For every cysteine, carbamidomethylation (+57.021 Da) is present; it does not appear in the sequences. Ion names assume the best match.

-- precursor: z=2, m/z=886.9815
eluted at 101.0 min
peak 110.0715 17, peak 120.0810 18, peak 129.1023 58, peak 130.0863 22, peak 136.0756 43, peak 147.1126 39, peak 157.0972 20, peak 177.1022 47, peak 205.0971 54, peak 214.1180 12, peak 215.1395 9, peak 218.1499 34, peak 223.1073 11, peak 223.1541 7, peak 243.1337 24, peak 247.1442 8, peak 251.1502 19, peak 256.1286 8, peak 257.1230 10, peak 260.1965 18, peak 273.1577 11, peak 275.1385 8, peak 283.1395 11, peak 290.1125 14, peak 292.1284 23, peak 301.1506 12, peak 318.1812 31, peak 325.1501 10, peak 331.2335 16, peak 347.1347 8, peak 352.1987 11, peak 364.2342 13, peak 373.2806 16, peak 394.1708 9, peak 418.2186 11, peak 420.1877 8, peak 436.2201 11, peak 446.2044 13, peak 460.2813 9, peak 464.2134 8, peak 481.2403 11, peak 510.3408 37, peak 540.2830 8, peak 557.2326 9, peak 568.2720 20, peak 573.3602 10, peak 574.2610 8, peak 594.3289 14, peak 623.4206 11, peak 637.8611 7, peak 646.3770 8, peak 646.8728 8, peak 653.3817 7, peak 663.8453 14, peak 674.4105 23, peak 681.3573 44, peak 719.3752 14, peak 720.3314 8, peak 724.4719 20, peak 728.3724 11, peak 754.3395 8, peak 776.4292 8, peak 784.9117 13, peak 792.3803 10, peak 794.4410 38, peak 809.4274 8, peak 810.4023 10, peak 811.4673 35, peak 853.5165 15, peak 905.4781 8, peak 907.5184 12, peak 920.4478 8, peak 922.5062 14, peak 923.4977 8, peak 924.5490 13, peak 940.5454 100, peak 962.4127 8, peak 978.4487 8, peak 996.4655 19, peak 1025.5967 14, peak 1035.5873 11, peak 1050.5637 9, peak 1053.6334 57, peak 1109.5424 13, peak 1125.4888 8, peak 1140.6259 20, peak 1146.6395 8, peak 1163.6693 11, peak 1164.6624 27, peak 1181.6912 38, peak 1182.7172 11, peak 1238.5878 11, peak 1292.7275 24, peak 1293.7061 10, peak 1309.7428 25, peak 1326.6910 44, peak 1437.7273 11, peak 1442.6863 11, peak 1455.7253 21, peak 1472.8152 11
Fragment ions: 940.5454 is y8; 129.1023 is a2; 1053.6334 is y9; 136.0756 is imm. Y; 147.1126 is y1; 1181.6912 is y10; 510.3408 is y4; 1164.6624 is y10-NH3; 1309.7428 is y11; 1292.7275 is y11-NH3; 292.1284 is YQ internal; 130.0863 is y1-NH3; 157.0972 is b2; 724.4719 is y6; 251.1502 is LH internal; 260.1965 is y2; 110.0715 is imm. H; 373.2806 is y3; 853.5165 is y7; 446.2044 is b5-H2O; 364.2342 is LHL internal; 214.1180 is b3; 301.1506 is b4; 283.1395 is b4-H2O; 273.1577 is a4; 1472.8152 is y12; 481.2403 is ETLH internal; 436.2201 is a5; 352.1987 is TLH internal; 1163.6693 is y10-H2O; 623.4206 is y5; 257.1230 is QQ internal; 215.1395 is TL internal; 574.2610 is b6-H2O; 646.8728 is y11-H2O^2+ isotope; 646.3770 is y11-H2O^2+; 464.2134 is b5; 420.1877 is YQQ internal; 920.4478 is b9; 720.3314 is b7; 223.1541 is LH-CO internal
What it could be:
1) GVGSYQQISETLHLIK (99%)
Calculated monoisotopic mass: 1771.9468 Da | Bonds covered: 14 of 15 | Organism: Helicobacter cinaedi | Observed mass: 1771.948 Da
Likely interfering peptide: GFLEGEDTLHTLEIAK, charge 2, m/z 886.96; its peaks: 205.0971 is b2; 218.1499 is y2; 318.1812 is b3; 331.2335 is y3; 573.3602 is y5; 674.4105 is y6; 811.4673 is y7; 924.5490 is y8; 1025.5967 is y9; 1140.6259 is y10; 1326.6910 is y12; 1442.6863 is b13; 1455.7253 is y13

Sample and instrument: Taxon: Helicobacter cinaedi CCUG 18818 = ATCC BAA-847. Recorded for this sample: strain: ATCC BAA-847. The enzyme used for digestion was trypsin. Measurements were performed with Q Exactive HF as the instrument.